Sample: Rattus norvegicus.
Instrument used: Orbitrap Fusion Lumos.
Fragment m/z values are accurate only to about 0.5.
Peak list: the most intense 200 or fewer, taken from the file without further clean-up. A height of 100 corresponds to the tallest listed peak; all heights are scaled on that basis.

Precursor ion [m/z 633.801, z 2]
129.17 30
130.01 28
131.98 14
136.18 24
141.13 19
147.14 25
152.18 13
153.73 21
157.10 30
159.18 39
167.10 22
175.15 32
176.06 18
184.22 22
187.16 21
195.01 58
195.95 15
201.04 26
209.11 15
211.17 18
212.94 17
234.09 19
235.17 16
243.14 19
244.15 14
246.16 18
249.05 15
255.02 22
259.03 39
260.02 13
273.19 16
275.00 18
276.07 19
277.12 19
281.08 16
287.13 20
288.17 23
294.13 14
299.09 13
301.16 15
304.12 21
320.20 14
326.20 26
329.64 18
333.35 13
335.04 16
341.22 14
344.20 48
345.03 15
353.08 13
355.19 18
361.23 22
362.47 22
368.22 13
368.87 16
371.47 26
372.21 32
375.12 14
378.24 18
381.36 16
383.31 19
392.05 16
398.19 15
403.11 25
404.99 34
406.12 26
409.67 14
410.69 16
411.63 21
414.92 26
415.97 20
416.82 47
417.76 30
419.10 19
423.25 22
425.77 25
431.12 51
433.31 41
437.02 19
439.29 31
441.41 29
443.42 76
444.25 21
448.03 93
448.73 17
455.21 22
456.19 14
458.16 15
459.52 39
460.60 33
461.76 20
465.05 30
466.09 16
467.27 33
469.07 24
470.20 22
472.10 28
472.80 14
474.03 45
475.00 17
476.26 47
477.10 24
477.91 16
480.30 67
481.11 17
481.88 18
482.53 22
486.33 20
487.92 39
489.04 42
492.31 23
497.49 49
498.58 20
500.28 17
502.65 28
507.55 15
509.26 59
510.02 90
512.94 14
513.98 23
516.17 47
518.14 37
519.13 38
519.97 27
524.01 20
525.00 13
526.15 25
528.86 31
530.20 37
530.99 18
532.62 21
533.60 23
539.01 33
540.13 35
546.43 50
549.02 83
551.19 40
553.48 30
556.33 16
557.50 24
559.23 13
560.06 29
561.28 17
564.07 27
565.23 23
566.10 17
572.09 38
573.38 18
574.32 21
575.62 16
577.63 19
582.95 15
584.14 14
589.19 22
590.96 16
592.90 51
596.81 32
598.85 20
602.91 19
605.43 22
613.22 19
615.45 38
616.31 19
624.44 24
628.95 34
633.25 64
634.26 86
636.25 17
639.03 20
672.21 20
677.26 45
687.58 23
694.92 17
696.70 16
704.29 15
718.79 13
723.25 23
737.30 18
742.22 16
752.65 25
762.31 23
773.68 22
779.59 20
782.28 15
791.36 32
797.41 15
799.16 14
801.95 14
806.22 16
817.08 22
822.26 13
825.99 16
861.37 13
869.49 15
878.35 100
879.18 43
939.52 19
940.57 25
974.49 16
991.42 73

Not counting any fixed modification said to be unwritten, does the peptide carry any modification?
Yes. Reportable: oxidation on M2.

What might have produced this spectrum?
QM[Oxidation]LSNQTSWR, probability 99%

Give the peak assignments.
159.18 is imm. W, 175.15 is y1, 259.03 is b2-NH3, 276.07 is b2, 361.23 is y2 or a3, 448.03 is y3, 458.16 is b4-H2O, 476.26 is b4, 549.02 is y4, 677.26 is y5, 791.36 is y6, 878.35 is y7, 879.18 is y7 13C, 991.42 is y8